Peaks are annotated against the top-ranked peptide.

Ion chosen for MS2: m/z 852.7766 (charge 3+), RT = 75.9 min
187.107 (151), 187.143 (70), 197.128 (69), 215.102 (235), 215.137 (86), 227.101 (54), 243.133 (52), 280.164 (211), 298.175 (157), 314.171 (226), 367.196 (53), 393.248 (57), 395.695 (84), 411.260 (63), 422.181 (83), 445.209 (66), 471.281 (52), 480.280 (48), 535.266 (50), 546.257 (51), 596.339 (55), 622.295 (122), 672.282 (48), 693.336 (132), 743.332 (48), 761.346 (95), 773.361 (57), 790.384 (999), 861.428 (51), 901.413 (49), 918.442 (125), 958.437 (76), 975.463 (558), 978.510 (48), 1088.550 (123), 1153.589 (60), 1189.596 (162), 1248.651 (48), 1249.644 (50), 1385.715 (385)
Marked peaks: no ion series assigned
Call: unknown
Observed mass: 2555.308 Da

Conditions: The sample analysed here came from Homo sapiens. Conditions of this sample: material: saliva. The protease used was trypsin. How were the spectra acquired? On Q Exactive, using HCD.